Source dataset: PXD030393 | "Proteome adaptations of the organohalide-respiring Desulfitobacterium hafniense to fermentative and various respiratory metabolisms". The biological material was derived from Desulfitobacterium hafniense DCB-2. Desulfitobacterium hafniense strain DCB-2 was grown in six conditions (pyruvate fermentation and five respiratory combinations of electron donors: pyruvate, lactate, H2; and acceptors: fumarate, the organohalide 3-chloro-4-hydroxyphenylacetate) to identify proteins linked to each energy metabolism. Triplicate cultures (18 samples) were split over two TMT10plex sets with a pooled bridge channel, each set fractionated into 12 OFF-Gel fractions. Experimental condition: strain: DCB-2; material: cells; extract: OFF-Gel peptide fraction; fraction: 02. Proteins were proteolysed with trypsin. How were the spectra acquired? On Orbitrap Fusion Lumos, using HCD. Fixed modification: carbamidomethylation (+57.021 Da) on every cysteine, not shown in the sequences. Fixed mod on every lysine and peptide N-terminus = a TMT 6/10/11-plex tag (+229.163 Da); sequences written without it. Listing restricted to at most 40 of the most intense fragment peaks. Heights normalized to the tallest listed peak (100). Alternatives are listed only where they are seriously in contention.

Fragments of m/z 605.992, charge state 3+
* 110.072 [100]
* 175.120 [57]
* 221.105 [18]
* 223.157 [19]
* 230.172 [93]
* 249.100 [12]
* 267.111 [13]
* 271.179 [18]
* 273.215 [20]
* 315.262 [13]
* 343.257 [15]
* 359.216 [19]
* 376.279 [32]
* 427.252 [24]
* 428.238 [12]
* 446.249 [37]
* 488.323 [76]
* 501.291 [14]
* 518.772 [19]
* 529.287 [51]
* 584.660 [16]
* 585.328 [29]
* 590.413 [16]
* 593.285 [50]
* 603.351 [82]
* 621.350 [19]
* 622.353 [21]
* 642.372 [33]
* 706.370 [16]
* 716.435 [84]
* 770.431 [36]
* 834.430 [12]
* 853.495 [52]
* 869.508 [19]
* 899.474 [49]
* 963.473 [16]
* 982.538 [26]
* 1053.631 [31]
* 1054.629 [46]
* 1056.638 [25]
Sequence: ESM[+15.9949]LQEHIDSLIR (0.99)
Modified residues: oxidation on M3; Elemental formula: C74[13C]4H131N20[15N]O26S; Theoretical neutral mass: 1814.9399 Da; Explained intensity: 74%; Bond coverage: 10 of 12; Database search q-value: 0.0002; Protein: ATP-dependent helicase/nuclease subunit A (addA, B8FXD7); Location: 1234-1246; Protein's organism: Desulfitobacterium hafniense; Measured neutral mass: 1814.954 Da
Matched peaks: y1 +R (175.120), y4 +SLI (488.323), y5 +D (603.351), y6 +I (716.435), y7 +H (853.495), y7^2 (427.252), y8 +E (982.538), b1 +E (359.216), b2 +S (446.249), b3 +M[+15.9949] (593.285), b4 +L (706.370), b5 +Q (834.430), b6 +E (963.473), y2-17 (271.179), b2-18 (428.238), b3-64 (529.287), b4-64 (642.372), b5-64 (770.431), b6-64 (899.474), precursor-64^3 (584.660), internal-EH-18 (249.100), internal-EH (267.111), imm(H) (110.072), whole tag (230.172)